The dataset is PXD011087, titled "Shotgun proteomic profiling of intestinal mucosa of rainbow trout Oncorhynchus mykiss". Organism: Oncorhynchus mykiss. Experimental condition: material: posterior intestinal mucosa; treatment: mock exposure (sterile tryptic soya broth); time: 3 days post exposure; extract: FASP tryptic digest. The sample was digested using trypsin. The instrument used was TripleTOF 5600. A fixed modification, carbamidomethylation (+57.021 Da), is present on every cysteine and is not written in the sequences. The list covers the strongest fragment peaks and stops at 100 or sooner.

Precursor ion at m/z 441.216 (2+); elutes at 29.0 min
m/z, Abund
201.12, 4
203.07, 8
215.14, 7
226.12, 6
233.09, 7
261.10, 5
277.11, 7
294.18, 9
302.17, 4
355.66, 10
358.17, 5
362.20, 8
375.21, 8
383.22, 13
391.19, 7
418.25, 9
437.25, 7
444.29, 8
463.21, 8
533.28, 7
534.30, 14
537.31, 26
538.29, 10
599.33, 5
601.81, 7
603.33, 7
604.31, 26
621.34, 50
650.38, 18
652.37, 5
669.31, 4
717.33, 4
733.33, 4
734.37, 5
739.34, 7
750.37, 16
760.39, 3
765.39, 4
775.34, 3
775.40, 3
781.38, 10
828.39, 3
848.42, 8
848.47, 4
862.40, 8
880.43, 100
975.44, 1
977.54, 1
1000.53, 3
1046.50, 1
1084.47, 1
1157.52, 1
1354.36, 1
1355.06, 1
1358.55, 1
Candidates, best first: {"MESPVYR": 0.95}
PTMs: none
Molecular formula: C38H60N10O12S
Explained intensity: 26%
Interpreted peaks:
- 233.09: a2
- 261.10: b2
- 302.17: y5-18^2
- 437.25: y3
- 534.30: y4
- 603.33: y5-18
- 604.31: y5-17
- 621.34: y5
- 750.37: y6